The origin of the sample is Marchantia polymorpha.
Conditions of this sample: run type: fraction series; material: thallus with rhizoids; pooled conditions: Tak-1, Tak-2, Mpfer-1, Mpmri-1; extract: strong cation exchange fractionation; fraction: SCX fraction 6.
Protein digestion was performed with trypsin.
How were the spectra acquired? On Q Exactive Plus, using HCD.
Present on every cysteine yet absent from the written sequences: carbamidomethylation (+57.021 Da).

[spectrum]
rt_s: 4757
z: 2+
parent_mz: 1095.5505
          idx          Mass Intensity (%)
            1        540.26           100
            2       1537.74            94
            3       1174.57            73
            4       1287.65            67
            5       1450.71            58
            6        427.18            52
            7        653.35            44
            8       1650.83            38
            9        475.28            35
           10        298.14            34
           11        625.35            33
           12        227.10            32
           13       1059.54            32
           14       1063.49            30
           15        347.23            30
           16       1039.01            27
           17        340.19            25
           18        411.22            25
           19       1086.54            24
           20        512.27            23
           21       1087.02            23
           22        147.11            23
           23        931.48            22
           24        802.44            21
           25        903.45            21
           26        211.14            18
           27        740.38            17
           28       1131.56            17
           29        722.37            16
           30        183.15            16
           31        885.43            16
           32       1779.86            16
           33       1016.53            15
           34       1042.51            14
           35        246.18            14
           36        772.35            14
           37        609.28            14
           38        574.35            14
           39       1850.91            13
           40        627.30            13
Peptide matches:
- LPEAELSYLDQENNVQTVK (prob. 99%)
Modifications: none; Precursor error: +0.6 ppm; Bond coverage: 17 of 18; Species: Marchantia polymorpha; Stretches of unproven order: none
Peak assignments: y1 147.11, a2 183.15, b2 211.14, internal PE 227.10, y2 246.18, internal PEA 298.14, b3 340.19, y3 347.23, b4 411.22, internal PEAE 427.18, y4 475.28, a5 512.27, b5 540.26, y5 574.35, a6 625.35, internal PEAELS 627.30, b6 653.35, b7-H2O 722.37, b7 740.38, y7 802.44, b8-H2O 885.43, b8 903.45, y8 931.48, b9 1016.53, y18++ 1039.01, y9-NH3 1042.51, y9 1059.54, precursor-H2O++ 1086.54, b10 1131.56, y10 1174.57, y11 1287.65, y12 1450.71, y13 1537.74, y14 1650.83, y15 1779.86, y16 1850.91